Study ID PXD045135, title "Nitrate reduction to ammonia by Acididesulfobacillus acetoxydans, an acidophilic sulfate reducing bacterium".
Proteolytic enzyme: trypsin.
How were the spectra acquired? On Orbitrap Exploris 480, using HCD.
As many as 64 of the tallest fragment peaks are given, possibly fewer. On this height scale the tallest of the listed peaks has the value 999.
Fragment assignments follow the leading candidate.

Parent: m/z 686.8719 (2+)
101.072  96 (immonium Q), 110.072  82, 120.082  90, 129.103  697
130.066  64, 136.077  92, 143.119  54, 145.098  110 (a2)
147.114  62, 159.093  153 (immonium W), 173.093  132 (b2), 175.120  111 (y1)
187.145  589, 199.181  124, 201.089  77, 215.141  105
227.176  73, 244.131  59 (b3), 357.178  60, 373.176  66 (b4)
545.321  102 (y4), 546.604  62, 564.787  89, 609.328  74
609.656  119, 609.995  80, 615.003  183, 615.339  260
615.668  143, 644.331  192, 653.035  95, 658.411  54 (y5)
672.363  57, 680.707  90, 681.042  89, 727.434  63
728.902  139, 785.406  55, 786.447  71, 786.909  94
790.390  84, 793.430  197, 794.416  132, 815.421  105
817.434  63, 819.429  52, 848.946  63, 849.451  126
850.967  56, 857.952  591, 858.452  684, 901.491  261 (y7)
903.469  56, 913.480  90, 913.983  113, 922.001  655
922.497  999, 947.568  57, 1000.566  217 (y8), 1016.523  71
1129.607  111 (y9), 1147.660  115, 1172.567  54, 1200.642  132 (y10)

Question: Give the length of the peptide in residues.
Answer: Number of residues: 12.

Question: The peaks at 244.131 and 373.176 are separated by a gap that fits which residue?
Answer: The gap equals 129.045 and corresponds to glutamate (E), which has a residue mass of 129.043.

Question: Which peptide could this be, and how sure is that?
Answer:
1) TAAEVDQLWLAR, firm

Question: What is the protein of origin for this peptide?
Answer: CO dehydrogenase flavoprotein-like, FAD-binding, subdomain 2 (DEACI_0105, A0A8S0WDR4), residues 311 to 322.